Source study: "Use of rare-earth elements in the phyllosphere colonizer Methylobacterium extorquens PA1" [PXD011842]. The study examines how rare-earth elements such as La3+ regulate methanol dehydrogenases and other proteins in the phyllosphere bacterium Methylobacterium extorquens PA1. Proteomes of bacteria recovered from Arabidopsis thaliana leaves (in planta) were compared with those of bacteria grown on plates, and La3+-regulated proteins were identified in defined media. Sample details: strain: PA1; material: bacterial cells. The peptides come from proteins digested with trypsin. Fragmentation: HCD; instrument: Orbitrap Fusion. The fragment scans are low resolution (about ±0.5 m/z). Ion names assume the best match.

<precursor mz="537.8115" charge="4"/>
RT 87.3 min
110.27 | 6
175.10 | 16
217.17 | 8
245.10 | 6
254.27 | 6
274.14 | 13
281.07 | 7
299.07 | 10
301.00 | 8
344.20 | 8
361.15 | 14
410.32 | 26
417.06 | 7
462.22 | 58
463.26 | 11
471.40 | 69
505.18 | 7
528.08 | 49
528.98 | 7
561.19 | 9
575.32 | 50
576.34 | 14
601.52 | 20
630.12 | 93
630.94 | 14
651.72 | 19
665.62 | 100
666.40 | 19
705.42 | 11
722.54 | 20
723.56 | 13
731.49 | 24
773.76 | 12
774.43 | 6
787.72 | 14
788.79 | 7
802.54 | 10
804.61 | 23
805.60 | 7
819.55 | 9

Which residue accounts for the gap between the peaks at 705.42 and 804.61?
Difference 99.19, in line with valine (V) (residue mass 99.07).

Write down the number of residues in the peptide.
The peptide has 19 residues.

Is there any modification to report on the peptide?
No modifications to list.

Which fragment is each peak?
{"y1": 175.10, "b5++": 254.27, "y2-NH3": 344.20, "y2": 361.15, "b4 or y6++": 410.32, "y3": 462.22, "y3 isotope": 463.26, "b9++": 471.40, "b10++": 528.08, "y4": 575.32, "y4 isotope": 576.34, "b11++": 601.52, "b12++": 630.12, "b13++": 665.62, "b7": 705.42, "y12++": 722.54, "b15++": 787.72, "b8": 804.61, "b8 isotope": 805.60, "y6": 819.55}

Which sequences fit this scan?
- RGVPPVVVHLFGAPFITWR (99%)

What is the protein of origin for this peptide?
Cyclic nucleotide-binding protein (BK022_21830, A0A1S1P1D7), residues 346 to 364 (other genes whose proteins hold it: 1).

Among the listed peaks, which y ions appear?
y1, y2, y3, y4, y6 and y12.

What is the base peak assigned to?
At m/z 665.62: b13++, corresponding to the first 13 residues (RGVPPVVVHLFGA), charge 2+.

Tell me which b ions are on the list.
b5, b7, b8, b9, b10, b11, b12, b13 and b15.